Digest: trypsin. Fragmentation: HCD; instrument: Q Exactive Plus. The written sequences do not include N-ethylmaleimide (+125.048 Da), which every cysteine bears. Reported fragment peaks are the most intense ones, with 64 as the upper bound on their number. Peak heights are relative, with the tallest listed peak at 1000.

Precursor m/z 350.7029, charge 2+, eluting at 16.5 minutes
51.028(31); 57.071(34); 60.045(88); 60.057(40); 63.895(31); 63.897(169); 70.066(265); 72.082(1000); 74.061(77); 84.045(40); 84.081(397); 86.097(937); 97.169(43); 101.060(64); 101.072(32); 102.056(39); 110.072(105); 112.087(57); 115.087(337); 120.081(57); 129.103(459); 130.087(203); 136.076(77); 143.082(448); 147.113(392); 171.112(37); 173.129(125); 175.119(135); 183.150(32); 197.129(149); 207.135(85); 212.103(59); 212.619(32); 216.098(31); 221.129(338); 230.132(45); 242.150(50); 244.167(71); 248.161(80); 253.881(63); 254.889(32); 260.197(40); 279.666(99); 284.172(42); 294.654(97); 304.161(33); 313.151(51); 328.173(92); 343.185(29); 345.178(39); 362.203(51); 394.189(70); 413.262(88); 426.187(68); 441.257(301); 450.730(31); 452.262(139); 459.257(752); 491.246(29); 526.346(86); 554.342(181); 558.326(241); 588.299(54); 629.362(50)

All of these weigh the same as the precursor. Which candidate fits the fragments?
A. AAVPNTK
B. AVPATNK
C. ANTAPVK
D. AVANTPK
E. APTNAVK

Result: A, AAVPNTK.

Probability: 99%
What each peak is: 70.066 = imm(P); 72.082 = imm(V); 74.061 = imm(T); 84.081 = imm(K-NH3); 115.087 = a_2+; 129.103 = y_1-H2O+; 130.087 = y_1-NH3+; 143.082 = b_2+; 147.113 = y_1+; 171.112 = internal-AV; 197.129 = internal-VP; 212.103 = internal-PN; 216.098 = internal-NT; 221.129 = y_4-H2O++; 230.132 = y_4++; 242.150 = b_3+; 248.161 = y_2+; 279.666 = y_5++; 313.151 = internal-PNT; 345.178 = y_3-NH3+; 362.203 = y_3+; 459.257 = y_4+; 558.326 = y_5+; 629.362 = y_6+